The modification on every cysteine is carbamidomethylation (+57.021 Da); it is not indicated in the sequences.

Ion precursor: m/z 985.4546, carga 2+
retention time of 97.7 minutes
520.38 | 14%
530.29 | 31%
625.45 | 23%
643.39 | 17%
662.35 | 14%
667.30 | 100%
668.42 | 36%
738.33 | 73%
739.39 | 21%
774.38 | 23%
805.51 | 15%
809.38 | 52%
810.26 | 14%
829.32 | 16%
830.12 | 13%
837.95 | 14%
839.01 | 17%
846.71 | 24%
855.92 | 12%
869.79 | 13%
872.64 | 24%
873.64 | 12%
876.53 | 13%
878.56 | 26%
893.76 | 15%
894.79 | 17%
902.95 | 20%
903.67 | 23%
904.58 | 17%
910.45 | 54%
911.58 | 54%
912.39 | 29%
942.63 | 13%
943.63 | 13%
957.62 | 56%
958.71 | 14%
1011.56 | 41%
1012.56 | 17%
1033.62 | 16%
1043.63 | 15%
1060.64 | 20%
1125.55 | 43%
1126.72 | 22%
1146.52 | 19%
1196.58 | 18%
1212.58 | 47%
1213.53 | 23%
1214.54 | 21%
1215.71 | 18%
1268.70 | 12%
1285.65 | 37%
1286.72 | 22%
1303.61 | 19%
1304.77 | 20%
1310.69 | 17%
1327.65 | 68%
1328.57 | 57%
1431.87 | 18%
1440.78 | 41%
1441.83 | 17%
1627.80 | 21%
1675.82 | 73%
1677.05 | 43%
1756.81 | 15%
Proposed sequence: TIEWLDSNTTAAKDEFE (high, 99%)
Chemical formula: C86H128N20O33 | Calculated mass: 1968.8953 Da | Cleavages seen: 12 of 16 | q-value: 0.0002 | Observed mass: 1968.895 Da
Identified fragments:
520.38 | 14% "?"
530.29 | 31% "b4+"
625.45 | 23% "b5-H2O+"
643.39 | 17% "b5+"
662.35 | 14% "?"
667.30 | 100% "y5+"
668.42 | 36% "y5+ isotope"
738.33 | 73% "y6+"
739.39 | 21% "y6+ isotope"
774.38 | 23% "?"
805.51 | 15% "?"
809.38 | 52% "y7+"
810.26 | 14% "y7+ isotope"
829.32 | 16% "?"
830.12 | 13% "?"
837.95 | 14% "?"
839.01 | 17% "?"
846.71 | 24% "?"
855.92 | 12% "?"
869.79 | 13% "?"
872.64 | 24% "?"
873.64 | 12% "?"
876.53 | 13% "?"
878.56 | 26% "y15++"
893.76 | 15% "?"
894.79 | 17% "?"
902.95 | 20% "?"
903.67 | 23% "?"
904.58 | 17% "?"
910.45 | 54% "y8+"
911.58 | 54% "?"
912.39 | 29% "?"
942.63 | 13% "?"
943.63 | 13% "?"
957.62 | 56% "?"
958.71 | 14% "?"
1011.56 | 41% "y9+"
1012.56 | 17% "y9+ isotope"
1033.62 | 16% "?"
1043.63 | 15% "?"
1060.64 | 20% "b9+"
1125.55 | 43% "y10+"
1126.72 | 22% "y10+ isotope"
1146.52 | 19% "?"
1196.58 | 18% "?"
1212.58 | 47% "y11+"
1213.53 | 23% "y11+ isotope"
1214.54 | 21% "?"
1215.71 | 18% "?"
1268.70 | 12% "?"
1285.65 | 37% "b12-H2O+"
1286.72 | 22% "b12-H2O+ isotope"
1303.61 | 19% "b12+"
1304.77 | 20% "?"
1310.69 | 17% "?"
1327.65 | 68% "y12+"
1328.57 | 57% "y12+ isotope"
1431.87 | 18% "b13+"
1440.78 | 41% "y13+"
1441.83 | 17% "y13+ isotope"
1627.80 | 21% "?"
1675.82 | 73% "b15+"
1677.05 | 43% "?"
1756.81 | 15% "?"

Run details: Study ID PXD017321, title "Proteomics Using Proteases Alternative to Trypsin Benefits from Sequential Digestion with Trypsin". The sample was prepared from Schizosaccharomyces pombe OY26. Conditions of this sample: strain: oy26; material: whole cell lysate; extract: in-gel digest with GluC. Proteins were proteolysed with Glu-C. The instrument in this experiment was LTQ Orbitrap Elite; ions were fragmented by CID. Fragments were measured at unit resolution, so match them within 0.5 m/z.